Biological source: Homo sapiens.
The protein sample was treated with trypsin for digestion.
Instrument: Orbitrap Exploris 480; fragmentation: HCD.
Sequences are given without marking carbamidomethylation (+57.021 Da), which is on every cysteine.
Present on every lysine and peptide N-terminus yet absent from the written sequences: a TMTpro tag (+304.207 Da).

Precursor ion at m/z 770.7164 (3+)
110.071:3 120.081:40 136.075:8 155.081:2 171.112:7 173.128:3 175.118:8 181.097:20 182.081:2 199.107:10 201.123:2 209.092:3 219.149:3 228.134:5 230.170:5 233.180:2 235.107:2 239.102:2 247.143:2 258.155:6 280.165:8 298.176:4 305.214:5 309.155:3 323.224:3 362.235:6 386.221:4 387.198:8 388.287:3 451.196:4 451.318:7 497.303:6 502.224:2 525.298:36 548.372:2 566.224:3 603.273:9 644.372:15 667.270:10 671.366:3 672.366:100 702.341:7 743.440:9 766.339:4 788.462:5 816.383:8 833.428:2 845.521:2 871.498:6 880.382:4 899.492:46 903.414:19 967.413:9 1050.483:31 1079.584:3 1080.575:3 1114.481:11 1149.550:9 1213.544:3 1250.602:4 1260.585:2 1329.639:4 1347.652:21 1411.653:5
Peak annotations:
175.118  y1
451.196  y3
566.224  y4
667.270  y5
766.339  y6
880.382  y7
967.413  y8
1114.481  y9
1213.544  y10
1411.653  y12
362.235  b1
525.298  b2
672.366  b3
899.492  b5
258.155  y2-64
387.198  y3-64
502.224  y4-64
603.273  y5-64
702.341  y6-64
816.383  y7-64
903.414  y8-64
1050.483  y9-64
1149.550  y10-64
1250.602  y11-64
1347.652  y12-64
1079.584  b7-18
1080.575  b7-17
497.303  a2
644.372  a3
871.498  a5
171.112  int. PT-28
173.128  int. TV-28
181.097  int. PT-18
199.107  int. PT
201.123  int. TV
219.149  int. FV-28
228.134  int. VQ
235.107  int. FS
247.143  int. FV
280.165  int. PTV-18
298.176  int. PTV
120.081  imm. F
136.075  imm. Y
305.214  whole tag
Call: GYFVQPTVFSNVTDEM(+15.99)R, probability 0.99
Theoretical neutral mass: 2309.1323 Da
Error: -2.1 ppm
Intensity explained: 89%
Bonds covered: 13 of 16
Observed mass: 2309.127 Da